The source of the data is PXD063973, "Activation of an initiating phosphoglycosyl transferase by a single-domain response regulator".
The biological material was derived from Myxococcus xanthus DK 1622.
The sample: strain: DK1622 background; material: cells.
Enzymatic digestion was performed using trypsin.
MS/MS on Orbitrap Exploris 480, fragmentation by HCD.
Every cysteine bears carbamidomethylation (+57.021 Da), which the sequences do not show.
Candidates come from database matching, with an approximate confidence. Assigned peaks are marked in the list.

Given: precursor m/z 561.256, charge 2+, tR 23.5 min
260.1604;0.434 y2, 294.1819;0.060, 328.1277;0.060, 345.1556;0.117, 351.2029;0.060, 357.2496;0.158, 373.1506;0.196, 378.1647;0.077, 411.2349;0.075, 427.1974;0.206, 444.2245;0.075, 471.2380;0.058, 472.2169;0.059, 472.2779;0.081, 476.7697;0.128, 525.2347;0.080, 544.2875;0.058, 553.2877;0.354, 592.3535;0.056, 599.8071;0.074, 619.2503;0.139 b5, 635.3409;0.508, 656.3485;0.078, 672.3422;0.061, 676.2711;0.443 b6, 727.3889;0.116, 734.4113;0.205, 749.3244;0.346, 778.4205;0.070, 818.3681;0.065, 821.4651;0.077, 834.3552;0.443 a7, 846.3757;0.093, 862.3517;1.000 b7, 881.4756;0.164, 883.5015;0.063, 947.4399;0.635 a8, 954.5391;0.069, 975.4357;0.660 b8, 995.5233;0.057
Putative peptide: RDESMGWLQ
Match confidence: 95%
PTMs: none
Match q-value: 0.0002
Protein match: NADH-quinone oxidoreductase subunit B (nuoB, Q1D8S3)
Organism: Myxococcus xanthus
Order not shown by the fragments: R1-M5